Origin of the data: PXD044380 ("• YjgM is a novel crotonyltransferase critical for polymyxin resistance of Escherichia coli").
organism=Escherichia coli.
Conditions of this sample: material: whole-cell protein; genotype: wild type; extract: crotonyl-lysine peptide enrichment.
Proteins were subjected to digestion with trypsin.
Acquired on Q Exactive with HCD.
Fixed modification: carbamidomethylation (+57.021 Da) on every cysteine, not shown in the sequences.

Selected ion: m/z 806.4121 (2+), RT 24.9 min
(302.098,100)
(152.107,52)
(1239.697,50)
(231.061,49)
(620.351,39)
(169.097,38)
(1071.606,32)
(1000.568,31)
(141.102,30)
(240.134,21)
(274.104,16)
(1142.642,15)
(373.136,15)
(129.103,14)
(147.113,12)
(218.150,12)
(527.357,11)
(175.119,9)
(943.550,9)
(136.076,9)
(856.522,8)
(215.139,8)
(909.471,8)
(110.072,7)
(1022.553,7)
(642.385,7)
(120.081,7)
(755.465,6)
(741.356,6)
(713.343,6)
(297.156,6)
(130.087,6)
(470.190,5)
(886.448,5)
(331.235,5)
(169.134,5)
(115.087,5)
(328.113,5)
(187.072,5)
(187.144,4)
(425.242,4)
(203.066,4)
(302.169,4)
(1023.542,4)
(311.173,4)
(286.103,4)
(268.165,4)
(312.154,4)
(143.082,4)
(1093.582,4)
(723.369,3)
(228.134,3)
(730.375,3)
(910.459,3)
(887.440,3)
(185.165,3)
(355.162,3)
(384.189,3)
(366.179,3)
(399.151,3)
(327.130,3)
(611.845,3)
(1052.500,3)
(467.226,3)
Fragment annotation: int(AA-CO) (115.087); y1-H2O (129.103); y1-NH3 (130.087); int(AP-CO) (141.102); int(AA) (143.082); y1 (147.113); int(AP) (169.097); int(DA) (187.072); int(TL-CO) (187.144); a2 (203.066); int(TL) (215.139); y2 (218.150); b2 (231.061); int(AAP) (240.134); a3 (274.104); int(PAAG) (297.156); b3 (302.098); int(STL) (302.169); int(AAPA) (311.173); int(DK[Crotonyl]) (312.154); y3 (331.235); int(DAAP) (355.162); b4 (373.136); int(PAAGS) (384.189); int(LDK[Crotonyl]) (425.242); b5 (470.190); y4 (527.357); y12²⁺ (620.351); y5 (642.385); y6 (755.465); y7 (856.522); y8 (943.550); y9 (1000.568); y10 (1071.606); y11 (1142.642); y12 (1239.697)
Peptide candidates:
1. DDAAPAAGSTLDK[Crotonyl]IAK - 90%
Precursor error: -3.4 ppm
Share of listed intensity explained: 77%
Backbone bonds with an ion: 14 of 15
Termini: one end was not made by the enzyme
Residues whose order the peaks leave open: none